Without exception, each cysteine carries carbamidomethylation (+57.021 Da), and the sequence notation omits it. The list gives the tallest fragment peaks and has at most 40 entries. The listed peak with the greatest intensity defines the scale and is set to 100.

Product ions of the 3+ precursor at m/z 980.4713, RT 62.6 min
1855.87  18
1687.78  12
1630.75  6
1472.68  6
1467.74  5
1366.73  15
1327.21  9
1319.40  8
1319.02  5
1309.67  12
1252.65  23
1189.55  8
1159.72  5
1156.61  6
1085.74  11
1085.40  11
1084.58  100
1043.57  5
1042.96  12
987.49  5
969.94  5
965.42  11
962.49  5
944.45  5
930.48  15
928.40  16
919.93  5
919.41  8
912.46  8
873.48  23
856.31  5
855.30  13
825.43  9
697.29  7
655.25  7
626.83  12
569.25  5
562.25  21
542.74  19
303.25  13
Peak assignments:
mz,ion
303.25,y2 +QR
562.25,y5 +SGD
873.48,y8 +PTL
930.48,y9 +G
987.49,y10 +G
1084.58,y11 +P
542.74,y11++
1252.65,y13 +PA
626.83,y13++
1309.67,y14 +G
655.25,y14++
1366.73,y15 +G
1467.74,y16 +T
1042.96,y22++
1156.61,y24++ +QV
1327.21,y27++ +PED
912.46,b9
1472.68,b14
1630.75,b16 +TG
1687.78,b17 +G
1855.87,b19 +PA
928.40,b19++
1189.55,b25++
1319.40,b28++ +SGD
969.94,y20-H2O++
965.42,b10-H2O
919.41,b19-H2O++
855.30,b8 or y8-H2O
1085.40,y11 13C
Possible identities:
#1 ASKPEDQVGAPQYTTGGPAPGGPTLSGDQR (90%)
Modifications: none; Molecular formula: C124H195N37O46; Intensity explained: 86%; Backbone bonds with an ion: 14 of 29; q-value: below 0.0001; Source protein: cGMP-dependent protein kinase (AB1Y20_012674, A0AB34ILH4); Position in protein: 69-98; Protein's organism: Prymnesium parvum; Observed mass: 2938.392 Da; Residues whose order the peaks leave open: A1-K3, P4-D6, Q7-V8, A10-T14, P18-A19, P23-L25, S26-D28, Q29-R30

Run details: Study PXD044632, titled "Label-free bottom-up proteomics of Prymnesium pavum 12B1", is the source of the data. In terms of species, the sample is from Prymnesium parvum. Sample conditions: strain: 12B1; material: lyophilized cell pellet; extract: tryptic peptides (urea/SDS lysate). The peptides result from digestion with trypsin. Fragmentation by CID; spectra measured on Orbitrap Fusion. Fragment masses are of low resolution, good to about 0.5 m/z.